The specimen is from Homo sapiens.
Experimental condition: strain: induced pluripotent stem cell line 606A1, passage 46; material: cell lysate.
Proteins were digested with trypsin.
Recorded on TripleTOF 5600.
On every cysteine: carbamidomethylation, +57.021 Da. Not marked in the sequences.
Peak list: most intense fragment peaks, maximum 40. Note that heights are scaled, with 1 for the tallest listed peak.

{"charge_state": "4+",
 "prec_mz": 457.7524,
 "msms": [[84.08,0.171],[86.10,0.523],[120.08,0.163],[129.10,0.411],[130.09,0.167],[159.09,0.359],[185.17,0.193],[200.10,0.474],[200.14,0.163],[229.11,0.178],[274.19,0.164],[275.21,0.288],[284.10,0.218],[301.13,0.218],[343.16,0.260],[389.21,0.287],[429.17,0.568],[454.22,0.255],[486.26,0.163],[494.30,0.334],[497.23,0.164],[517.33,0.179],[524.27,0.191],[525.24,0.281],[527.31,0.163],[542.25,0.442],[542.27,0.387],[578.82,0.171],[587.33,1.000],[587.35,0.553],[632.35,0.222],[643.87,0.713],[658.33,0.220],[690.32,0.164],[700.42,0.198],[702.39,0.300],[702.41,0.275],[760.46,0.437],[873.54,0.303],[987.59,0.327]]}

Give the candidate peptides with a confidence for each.
- AQNDLIWNIKDELKK, probability 99%

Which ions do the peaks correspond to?
86.10: imm. L/I, 129.10: y1-H2O+, 159.09: imm. W, 200.10: b2+, 275.21: y2+, 301.13: int(WN), 429.17: b4+, 494.30: y8++, 517.33: y4+, 525.24: b5-NH3+, 542.25: b5+, 578.82: y9-NH3++, 587.33: y9++, 632.35: y5+, 643.87: y10++, 700.42: y11++, 760.46: y6+, 873.54: y7+, 987.59: y8+

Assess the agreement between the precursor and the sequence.
The error is -4.7 ppm relative to the theoretical m/z of 457.7545.